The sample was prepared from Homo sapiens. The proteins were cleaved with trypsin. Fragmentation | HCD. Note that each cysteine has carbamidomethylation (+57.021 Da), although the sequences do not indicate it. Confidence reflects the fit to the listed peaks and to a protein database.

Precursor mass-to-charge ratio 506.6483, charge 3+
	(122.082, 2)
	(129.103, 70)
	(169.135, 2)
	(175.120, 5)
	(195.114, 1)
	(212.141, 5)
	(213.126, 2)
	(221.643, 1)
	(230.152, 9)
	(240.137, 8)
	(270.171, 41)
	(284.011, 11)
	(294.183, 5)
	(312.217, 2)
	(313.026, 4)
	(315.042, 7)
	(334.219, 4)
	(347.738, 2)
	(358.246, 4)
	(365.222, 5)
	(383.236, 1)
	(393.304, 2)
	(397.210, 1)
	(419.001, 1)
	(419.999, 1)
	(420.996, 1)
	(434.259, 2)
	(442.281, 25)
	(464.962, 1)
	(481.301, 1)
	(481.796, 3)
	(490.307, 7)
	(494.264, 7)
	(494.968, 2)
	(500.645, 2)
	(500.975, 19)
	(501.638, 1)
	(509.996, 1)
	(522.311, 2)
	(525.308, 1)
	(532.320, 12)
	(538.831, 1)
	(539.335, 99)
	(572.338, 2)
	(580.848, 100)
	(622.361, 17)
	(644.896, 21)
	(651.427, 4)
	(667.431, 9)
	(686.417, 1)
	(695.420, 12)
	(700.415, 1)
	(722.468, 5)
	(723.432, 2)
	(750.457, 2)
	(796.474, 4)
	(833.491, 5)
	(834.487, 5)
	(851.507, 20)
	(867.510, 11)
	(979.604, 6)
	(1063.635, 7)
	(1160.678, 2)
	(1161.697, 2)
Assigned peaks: 580.848 = y11^2+, 539.335 = y5, 270.171 = y5^2+, 442.281 = y4, 644.896 = y12^2+, 851.507 = b8, 500.975 = precursor-NH3^3+, 622.361 = int(PPVAEK), 532.320 = y10^2+, 695.420 = y13^2+, 867.510 = y8, 667.431 = y6, 230.152 = b2, 490.307 = b9^2+, 1063.635 = y10, 494.264 = int(PPVAE), 979.604 = b9, 212.141 = b2-H2O, 722.468 = b7, 834.487 = b8-NH3, 833.491 = b8-H2O, 294.183 = int(PPV), 175.120 = y1, 365.222 = int(PPVA), 651.427 = b6, 796.474 = y7, 334.219 = y6^2+, 358.246 = b3, 481.796 = b9-NH3^2+, 572.338 = y11-NH3^2+, 500.645 = precursor-H2O^3+, 522.311 = y5-NH3, 1160.678 = y11, 434.259 = y8^2+, 213.126 = b2-NH3, 195.114 = int(PP), 686.417 = y13-H2O^2+, 481.301 = b9-H2O^2+, 525.308 = int(PVAEK), 538.831 = b10^2+, 221.643 = y4^2+, 397.210 = int(PVAE)
Top candidate: KTKPPVAEKPPVAR
Match confidence: near certain, 99%
Modifications: none
Chemical formula: C69H120N20O18
Calculated monoisotopic mass: 1516.9089 Da
Error: +9.3 ppm
From protein: NHS-like protein 2 (NHSL2, Q5HYW2)
Taxon: Homo sapiens
Order not fixed by the main ion series: P5-V6, P11-A13